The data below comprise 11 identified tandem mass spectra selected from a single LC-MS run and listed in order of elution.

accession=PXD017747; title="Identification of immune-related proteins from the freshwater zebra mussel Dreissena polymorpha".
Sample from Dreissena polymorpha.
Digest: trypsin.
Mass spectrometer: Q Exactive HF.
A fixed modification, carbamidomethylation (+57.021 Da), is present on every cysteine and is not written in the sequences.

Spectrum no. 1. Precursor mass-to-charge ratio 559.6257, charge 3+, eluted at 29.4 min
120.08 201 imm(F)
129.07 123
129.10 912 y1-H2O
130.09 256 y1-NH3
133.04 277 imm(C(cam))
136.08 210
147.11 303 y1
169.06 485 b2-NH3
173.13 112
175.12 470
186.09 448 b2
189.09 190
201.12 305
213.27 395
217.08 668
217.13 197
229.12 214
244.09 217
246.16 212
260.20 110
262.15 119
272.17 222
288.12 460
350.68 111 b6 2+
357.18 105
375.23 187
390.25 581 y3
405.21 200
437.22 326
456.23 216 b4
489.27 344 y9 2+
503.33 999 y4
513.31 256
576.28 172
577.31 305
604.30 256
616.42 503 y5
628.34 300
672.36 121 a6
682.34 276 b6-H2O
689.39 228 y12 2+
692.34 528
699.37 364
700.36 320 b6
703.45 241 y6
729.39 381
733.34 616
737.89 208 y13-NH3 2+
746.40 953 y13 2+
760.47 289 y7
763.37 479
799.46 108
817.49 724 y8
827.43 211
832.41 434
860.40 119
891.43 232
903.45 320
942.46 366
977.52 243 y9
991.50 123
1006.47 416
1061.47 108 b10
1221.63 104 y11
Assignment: GQNRPFCGGSLISRK
ID confidence: confident
Likely also present: IDQADAM[Oxidation]IAR (2+), giving 175.12 -> y1 | 229.12 -> b2 | 246.16 -> y2 | 357.18 -> b3 | 577.31 -> y5 | 692.34 -> y6 | 763.37 -> y7 | 1006.47 -> y9

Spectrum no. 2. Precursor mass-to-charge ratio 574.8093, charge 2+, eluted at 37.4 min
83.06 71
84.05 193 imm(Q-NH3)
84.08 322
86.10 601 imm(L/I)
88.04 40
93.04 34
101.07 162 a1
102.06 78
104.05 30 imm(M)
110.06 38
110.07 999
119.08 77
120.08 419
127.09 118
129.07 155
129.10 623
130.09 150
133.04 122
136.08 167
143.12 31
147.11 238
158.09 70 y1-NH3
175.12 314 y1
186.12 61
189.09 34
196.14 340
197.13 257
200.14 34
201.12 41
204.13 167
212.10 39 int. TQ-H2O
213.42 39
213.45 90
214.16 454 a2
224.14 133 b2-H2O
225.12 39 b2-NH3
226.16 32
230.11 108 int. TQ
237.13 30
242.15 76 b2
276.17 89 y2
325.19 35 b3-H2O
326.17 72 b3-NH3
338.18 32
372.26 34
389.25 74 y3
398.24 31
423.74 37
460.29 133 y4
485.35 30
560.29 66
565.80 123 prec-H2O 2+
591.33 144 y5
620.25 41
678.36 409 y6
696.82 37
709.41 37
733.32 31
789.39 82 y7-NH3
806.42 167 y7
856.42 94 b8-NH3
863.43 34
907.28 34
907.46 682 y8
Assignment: QITQSMAITR
ID confidence: confident

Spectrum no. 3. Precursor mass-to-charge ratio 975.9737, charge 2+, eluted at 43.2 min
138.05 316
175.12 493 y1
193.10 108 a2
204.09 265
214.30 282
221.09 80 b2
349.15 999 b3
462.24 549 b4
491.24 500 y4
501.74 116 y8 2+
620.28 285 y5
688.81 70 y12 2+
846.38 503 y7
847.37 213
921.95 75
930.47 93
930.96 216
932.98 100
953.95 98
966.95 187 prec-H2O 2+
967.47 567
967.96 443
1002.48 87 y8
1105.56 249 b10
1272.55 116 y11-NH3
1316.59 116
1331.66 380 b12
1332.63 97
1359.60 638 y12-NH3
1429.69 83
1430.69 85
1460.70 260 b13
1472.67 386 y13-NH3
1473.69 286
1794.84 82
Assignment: GYQIISTGERPEEVGCR
ID confidence: confident

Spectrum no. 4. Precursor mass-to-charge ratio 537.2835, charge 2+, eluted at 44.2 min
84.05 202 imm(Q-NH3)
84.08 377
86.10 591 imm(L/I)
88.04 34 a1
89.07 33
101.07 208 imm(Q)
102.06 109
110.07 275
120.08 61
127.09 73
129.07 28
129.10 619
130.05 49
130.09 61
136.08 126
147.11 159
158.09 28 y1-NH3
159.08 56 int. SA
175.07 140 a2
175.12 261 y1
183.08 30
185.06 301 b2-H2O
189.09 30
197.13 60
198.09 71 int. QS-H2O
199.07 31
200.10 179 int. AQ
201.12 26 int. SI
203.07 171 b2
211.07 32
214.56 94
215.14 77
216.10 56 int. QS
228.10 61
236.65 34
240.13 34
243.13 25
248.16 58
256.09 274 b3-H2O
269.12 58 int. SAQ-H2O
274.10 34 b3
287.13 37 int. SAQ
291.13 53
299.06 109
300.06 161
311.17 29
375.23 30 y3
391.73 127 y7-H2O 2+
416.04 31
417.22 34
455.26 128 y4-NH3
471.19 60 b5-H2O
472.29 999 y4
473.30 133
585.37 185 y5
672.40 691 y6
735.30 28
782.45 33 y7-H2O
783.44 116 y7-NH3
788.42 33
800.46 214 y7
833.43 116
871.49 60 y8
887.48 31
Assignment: DSAQSIPSLR
ID confidence: confident

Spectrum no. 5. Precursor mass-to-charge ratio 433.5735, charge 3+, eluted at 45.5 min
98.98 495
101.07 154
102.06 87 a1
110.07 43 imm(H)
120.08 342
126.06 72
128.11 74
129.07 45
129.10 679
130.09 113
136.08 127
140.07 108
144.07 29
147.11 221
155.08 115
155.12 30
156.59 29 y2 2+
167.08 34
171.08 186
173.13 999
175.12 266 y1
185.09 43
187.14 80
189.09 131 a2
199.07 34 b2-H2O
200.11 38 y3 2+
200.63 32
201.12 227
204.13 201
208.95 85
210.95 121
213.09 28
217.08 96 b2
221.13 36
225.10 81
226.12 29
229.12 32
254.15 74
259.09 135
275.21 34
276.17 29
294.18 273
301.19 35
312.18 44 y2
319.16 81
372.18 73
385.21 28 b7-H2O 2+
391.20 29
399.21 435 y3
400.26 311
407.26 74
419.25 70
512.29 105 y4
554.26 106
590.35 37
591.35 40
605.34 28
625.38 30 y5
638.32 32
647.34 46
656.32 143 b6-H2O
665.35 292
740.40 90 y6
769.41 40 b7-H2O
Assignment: ESTLKDLLSHR
ID confidence: confident

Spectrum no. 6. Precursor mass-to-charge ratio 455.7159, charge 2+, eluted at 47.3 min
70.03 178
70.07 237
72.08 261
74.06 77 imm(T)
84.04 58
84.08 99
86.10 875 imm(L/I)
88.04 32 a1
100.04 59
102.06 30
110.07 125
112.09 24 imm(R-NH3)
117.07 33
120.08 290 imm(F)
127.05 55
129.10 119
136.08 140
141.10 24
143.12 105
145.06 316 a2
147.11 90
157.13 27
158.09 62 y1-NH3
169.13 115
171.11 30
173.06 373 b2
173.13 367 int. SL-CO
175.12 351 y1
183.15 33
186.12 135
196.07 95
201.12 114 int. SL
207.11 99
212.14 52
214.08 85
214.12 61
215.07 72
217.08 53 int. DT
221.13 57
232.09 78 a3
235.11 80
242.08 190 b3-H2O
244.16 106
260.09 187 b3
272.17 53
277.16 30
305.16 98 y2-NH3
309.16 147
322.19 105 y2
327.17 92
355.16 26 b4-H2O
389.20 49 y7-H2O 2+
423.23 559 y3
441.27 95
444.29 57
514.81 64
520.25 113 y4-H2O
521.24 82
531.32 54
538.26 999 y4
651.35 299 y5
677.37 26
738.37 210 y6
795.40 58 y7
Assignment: DGSLDTFR
ID confidence: confident

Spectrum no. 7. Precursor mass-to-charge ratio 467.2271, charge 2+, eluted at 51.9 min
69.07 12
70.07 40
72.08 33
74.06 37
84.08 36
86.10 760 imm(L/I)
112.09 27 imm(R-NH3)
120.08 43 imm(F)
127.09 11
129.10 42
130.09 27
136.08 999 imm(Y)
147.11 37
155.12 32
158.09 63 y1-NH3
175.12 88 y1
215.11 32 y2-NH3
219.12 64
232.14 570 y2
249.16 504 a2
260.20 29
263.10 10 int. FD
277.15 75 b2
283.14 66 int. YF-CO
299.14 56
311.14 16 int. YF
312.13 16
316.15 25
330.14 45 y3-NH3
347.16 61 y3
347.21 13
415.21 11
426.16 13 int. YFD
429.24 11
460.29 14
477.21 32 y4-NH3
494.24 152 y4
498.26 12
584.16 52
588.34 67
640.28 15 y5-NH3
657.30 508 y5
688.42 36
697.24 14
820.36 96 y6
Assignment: LYYFDGR
ID confidence: confident

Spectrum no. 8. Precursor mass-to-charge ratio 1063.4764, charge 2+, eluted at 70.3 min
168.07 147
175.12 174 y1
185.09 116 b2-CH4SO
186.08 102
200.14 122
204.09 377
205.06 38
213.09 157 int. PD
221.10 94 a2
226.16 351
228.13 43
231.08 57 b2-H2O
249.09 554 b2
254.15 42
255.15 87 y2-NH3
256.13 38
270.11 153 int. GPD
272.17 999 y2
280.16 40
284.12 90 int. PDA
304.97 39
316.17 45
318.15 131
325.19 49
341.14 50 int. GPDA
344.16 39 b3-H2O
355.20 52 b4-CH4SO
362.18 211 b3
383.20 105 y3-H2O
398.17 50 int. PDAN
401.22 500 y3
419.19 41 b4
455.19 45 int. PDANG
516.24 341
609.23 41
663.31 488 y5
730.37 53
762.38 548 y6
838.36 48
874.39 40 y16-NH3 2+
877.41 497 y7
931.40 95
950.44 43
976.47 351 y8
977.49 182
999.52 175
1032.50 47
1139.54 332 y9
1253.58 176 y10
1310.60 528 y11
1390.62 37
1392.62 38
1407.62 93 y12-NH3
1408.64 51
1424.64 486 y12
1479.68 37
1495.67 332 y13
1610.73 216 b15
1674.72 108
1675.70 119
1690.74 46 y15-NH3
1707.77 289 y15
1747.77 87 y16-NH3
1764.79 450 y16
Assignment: M[Oxidation]TLGPDANGNYVDVFDEPR
ID confidence: confident

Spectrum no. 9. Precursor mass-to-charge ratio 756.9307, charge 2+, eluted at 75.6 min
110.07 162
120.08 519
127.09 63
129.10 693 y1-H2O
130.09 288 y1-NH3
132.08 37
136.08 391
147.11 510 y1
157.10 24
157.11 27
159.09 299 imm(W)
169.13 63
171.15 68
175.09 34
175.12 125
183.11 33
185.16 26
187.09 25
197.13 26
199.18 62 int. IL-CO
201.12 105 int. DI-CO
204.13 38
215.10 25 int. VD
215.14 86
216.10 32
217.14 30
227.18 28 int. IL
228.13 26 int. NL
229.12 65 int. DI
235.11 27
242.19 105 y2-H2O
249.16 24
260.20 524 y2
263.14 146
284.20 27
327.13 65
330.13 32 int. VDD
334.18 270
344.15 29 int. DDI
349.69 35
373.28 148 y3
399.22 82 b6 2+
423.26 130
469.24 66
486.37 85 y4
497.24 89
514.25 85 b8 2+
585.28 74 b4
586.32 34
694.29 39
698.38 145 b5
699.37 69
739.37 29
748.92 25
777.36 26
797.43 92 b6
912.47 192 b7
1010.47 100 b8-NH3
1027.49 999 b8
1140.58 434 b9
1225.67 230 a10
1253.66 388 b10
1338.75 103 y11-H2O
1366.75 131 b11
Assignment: RQWNLVDDILLK
ID confidence: confident

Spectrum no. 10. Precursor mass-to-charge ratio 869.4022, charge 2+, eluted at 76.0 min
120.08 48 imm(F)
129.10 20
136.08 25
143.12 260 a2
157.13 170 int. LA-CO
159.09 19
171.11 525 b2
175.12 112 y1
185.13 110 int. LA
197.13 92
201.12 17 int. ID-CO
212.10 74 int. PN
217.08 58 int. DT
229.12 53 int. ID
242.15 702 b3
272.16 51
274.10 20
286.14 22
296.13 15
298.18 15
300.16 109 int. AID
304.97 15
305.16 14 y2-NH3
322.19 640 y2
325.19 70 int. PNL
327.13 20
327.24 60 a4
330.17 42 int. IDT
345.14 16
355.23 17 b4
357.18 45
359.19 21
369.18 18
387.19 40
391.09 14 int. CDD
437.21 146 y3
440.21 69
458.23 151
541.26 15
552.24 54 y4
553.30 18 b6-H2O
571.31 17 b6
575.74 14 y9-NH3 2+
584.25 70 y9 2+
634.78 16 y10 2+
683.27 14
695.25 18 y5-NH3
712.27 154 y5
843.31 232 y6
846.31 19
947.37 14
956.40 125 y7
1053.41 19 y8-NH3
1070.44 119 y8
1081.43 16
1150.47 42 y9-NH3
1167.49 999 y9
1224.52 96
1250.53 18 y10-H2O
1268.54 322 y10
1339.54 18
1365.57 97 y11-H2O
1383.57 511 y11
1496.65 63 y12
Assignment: GLAIDTPNLMCDDFR
ID confidence: confident

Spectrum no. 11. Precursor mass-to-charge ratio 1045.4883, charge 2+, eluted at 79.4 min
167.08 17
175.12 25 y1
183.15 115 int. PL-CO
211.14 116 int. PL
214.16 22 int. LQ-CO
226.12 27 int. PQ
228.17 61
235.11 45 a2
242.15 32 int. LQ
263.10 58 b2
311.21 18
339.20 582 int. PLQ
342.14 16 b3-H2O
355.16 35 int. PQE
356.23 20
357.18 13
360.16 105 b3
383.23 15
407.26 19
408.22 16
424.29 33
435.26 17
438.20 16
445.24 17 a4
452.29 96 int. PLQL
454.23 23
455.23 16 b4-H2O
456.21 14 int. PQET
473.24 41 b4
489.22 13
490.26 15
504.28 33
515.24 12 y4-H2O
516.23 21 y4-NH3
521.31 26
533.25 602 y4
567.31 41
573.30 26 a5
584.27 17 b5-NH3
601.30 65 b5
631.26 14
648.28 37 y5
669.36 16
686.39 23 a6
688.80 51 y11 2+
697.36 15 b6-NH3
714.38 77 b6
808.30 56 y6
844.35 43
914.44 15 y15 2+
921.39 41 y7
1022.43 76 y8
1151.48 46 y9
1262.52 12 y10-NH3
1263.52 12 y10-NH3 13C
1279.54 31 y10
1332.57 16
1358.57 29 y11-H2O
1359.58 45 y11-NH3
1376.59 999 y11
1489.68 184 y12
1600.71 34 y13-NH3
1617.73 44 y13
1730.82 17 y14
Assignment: DFPLQLPQETLCDPTCR
ID confidence: confident